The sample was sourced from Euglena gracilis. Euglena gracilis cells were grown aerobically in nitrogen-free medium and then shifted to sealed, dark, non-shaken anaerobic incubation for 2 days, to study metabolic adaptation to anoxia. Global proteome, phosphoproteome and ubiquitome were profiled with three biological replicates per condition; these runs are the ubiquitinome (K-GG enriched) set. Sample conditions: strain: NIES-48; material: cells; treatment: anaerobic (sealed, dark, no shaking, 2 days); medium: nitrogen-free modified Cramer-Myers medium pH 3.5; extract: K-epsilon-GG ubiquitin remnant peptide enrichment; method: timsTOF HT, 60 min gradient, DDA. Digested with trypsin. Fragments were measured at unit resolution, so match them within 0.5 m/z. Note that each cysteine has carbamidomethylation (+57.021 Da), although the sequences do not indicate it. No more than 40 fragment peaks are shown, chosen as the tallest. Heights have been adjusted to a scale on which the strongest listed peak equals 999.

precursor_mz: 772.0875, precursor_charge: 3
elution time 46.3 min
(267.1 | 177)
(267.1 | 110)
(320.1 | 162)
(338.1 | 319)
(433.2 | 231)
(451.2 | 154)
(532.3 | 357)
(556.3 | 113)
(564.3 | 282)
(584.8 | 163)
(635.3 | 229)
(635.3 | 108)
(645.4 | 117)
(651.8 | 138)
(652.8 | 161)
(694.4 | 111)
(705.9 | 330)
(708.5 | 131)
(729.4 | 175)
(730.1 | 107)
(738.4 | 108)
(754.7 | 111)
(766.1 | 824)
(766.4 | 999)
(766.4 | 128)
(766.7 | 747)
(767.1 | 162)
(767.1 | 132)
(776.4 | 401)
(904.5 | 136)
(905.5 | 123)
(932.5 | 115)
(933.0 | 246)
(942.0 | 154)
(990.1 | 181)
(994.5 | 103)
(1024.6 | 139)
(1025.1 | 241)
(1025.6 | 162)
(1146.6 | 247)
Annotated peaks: [(433.2, "y4"), (532.3, "y5"), (645.4, "y6"), (776.4, "y7"), (904.5, "y8"), (1146.6, "y9"), (708.5, "y12++"), (1025.1, "y18++"), (729.4, "y19+++"), (267.1, "b2"), (338.1, "b3"), (451.2, "b4"), (564.3, "b5"), (635.3, "b6"), (584.8, "b11++"), (705.9, "b12++"), (942.0, "b16++"), (320.1, "b3-H2O"), (994.5, "b9-H2O"), (651.8, "y11++ or b17+++"), (932.5, "y16++ or b16-H2O++"), (766.4, "parent-H2O+++")]
Best match: EHALLAYTLGVK[+114.0429]QMIVATNK [very strong, 99%]
Mods: a diglycine remnant of ubiquitin on K12
Formula: C103H172N28O30S
Precursor mass error: -4.7 ppm
Neutral mass: 2313.241 Da
Residues whose order the peaks leave open: Y7-T8, L9-V11, A17-K20